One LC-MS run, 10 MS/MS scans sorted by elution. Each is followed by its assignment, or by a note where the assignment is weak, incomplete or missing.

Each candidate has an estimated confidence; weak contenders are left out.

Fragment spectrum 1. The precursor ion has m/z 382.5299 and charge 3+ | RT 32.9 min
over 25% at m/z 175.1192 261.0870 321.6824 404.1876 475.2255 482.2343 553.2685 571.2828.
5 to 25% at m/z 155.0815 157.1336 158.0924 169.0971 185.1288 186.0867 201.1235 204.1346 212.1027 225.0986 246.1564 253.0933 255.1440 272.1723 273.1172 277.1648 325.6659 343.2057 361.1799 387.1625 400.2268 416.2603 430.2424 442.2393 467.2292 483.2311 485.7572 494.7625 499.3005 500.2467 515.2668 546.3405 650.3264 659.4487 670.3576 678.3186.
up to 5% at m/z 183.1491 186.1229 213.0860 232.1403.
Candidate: ALRDDVANDR isolated at M+1
Conf.: very strong, 99%
Assignments:
mz,ion
157.1336,a2
158.0924,y1-NH3
175.1192,y1
185.1288,b2
186.0867,internal AN
273.1172,y2-NH3
387.1625,y3-NH3
404.1876,y3
475.2255,y4
500.2467,internal LRDD
553.2685,b5-H2O
571.2828,b5
670.3576,b6

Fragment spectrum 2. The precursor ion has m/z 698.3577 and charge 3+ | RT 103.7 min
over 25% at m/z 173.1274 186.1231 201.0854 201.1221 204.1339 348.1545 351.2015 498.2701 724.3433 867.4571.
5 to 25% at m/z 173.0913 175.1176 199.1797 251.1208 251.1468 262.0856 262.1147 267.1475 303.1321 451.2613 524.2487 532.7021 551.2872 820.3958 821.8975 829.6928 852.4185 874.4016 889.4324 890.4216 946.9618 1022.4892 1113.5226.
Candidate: TVIHTDNAPAAIGTYSQAIK + a sodium ion in place of a proton (+21.982 Da) (site open)
Conf.: weak, 40%
Other candidates: another sequence or form (weak, 60%)
Assignments:
mz,ion
173.1274,a2
201.1221,b2
451.2613,b4
821.8975,y16²⁺
867.4571,y8
874.4016,b8
890.4216,y17²⁺
946.9618,y18²⁺
1113.5226,b11

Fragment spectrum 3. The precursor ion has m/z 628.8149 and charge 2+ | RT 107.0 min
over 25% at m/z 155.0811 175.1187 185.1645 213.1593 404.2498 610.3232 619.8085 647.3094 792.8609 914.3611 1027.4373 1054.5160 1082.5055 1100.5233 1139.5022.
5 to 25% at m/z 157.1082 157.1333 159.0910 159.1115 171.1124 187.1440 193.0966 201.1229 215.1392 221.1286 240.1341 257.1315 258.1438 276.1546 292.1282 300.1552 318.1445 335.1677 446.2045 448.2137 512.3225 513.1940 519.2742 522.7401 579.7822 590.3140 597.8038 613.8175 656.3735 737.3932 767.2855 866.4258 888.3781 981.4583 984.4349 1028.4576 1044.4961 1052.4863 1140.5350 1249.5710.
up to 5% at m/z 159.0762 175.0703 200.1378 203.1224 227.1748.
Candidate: unknown

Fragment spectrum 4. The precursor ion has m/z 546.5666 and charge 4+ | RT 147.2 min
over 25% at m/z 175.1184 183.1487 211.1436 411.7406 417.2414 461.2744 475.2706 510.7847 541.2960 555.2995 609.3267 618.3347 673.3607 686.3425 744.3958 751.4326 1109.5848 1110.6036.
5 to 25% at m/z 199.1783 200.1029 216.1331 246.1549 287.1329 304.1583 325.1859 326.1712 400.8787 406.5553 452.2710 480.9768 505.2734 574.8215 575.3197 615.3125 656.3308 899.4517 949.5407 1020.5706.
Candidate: SKPLDPLLPIPLNVATTHEK
Conf.: strong, 90%
Assignments:
mz,ion
216.1331,b2
325.1859,internal PLN
326.1712,internal PLD
541.2960,b5
555.2995,y10²⁺
615.3125,y5
686.3425,y6
751.4326,b7
899.4517,y8
1109.5848,y10

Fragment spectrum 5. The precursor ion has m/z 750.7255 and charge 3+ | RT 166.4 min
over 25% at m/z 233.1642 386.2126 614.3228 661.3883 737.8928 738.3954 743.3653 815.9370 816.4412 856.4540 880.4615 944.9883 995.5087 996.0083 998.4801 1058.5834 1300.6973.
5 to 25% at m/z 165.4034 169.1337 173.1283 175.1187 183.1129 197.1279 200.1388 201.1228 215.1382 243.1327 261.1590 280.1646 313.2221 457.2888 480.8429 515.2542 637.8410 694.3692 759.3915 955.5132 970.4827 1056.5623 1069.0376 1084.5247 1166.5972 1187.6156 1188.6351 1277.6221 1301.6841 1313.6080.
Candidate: no peptide assigned

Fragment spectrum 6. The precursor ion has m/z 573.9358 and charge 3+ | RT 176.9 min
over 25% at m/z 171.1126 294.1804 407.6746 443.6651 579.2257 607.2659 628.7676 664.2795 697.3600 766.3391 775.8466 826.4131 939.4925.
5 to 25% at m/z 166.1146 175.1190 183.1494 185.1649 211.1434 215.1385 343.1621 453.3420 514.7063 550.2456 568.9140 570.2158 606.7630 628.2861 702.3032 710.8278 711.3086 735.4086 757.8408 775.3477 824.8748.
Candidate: AVEGTQFDVLNDVFK + a calcium ion in place of two protons (+37.947 Da) (site open)
Conf.: weak, 40%
Other candidates: another sequence or form (weak, 60%)
Assignments:
mz,ion
171.1126,b2
294.1804,y2
343.1621,internal LND
702.3032,y12-NH3²⁺
710.8278,y12²⁺
735.4086,y6
766.3391,y13-H2O²⁺
775.3477,y13²⁺
824.8748,y14²⁺

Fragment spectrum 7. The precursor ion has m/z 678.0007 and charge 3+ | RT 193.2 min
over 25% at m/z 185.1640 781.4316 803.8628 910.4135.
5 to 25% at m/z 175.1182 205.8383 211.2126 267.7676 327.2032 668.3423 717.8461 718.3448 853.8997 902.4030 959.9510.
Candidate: IVNVGDVMQDSALFFAQR with a sodium ion in place of a proton (+21.982 Da); the site is not settled
Conf.: weak, 40%
Other candidates: another sequence or form (weak, 60%)
Assignments:
mz,ion
175.1182,y1
185.1640,a2
327.2032,b3
668.3423,y5
717.8461,y12²⁺
718.3448,y12²⁺ isotope
781.4316,y6
803.8628,y14²⁺
910.4135,y16²⁺
959.9510,y17²⁺

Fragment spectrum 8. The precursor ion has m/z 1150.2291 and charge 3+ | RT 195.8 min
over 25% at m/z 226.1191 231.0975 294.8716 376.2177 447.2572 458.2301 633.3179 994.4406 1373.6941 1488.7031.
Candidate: AETEQVATAVNEMAATTQEVANNVQLTADATQK isolated at M+1
Conf.: weak, 55%
Other candidates: another sequence or form (weak, 45%)
Assignments:
mz,ion
231.0975,internal ET
376.2177,y3
447.2572,y4
633.3179,y6
1373.6941,y13

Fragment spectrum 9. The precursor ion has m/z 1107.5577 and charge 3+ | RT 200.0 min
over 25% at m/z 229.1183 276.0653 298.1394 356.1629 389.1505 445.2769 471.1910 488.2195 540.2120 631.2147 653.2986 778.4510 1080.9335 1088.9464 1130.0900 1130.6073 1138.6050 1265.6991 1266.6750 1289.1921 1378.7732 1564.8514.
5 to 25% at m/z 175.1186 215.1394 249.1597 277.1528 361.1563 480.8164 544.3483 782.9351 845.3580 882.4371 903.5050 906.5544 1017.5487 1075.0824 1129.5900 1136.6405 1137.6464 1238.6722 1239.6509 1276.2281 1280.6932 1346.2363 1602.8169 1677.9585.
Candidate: C[Pyro-carbamidomethyl]VLDC[Carbamidomethyl]ITSLQNGADLLWIETEKPHVGQIK
Conf.: moderate, 70%
Other candidates: another sequence or form (very weak, 30%)
Assignments:
mz,ion
215.1394,internal IT
229.1183,internal LD
276.0653,internal DC[Carbamidomethyl]
356.1629,b3
389.1505,internal LDC[Carbamidomethyl]
445.2769,y4
471.1910,b4
488.2195,internal VLDC[Carbamidomethyl]
544.3483,y5
631.2147,b5
778.4510,y7
782.9351,y13²⁺
845.3580,b7
906.5544,y8
1017.5487,y18²⁺
1129.5900,y20-H2O²⁺
1130.0900,y20-NH3²⁺
1136.6405,y10
1137.6464,y10 isotope
1138.6050,y20²⁺
1238.6722,y22²⁺
1265.6991,y11
1280.6932,y23-NH3²⁺
1289.1921,y23²⁺
1378.7732,y12
1564.8514,y13
1677.9585,y14

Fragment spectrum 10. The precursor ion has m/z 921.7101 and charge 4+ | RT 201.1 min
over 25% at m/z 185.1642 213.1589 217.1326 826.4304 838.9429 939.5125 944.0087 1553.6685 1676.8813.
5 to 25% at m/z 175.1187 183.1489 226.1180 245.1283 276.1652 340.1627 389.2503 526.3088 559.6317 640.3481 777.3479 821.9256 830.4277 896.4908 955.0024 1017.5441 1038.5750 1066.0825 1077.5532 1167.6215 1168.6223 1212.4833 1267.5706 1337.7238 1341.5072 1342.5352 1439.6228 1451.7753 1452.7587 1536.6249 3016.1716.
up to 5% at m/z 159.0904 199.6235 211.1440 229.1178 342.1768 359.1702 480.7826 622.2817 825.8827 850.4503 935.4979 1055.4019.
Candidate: LVEGGNGLENFDTANPFPIPQNGLEVIWNHITR, carrying a sodium ion in place of a proton (+21.982 Da) at an undetermined site
Conf.: strong, 90%
Assignments:
mz,ion
159.0904,Imm-W
175.1187,y1
183.1489,internal PI-CO
185.1642,a2
211.1440,internal PI
213.1589,b2
217.1326,internal PF-CO
226.1180,internal PQ
229.1178,internal EV
245.1283,internal PF
276.1652,y2
340.1627,internal PQN
342.1768,internal GNGL
359.1702,internal NPF
389.2503,y3
526.3088,y4
559.6317,y14³⁺
640.3481,y5
826.4304,y6
830.4277,y14-NH3²⁺
838.9429,y14²⁺
935.4979,y16-NH3²⁺
939.5125,y7
944.0087,y16²⁺
1017.5441,y17²⁺
1038.5750,y8
1066.0825,y18²⁺
1167.6215,y9
1168.6223,y9 isotope
1267.5706,b12
1337.7238,y11
1439.6228,b14
1451.7753,y12
1553.6685,b15
1676.8813,y14

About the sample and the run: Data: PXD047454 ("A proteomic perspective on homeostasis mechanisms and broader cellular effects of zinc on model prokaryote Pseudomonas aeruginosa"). Sample origin: Pseudomonas aeruginosa PAO1. Sample conditions: material: cells; medium: M9 minimal medium; time: 16 h (mid-log phase). Digestion of the proteins employed trypsin. Instrument: Q Exactive.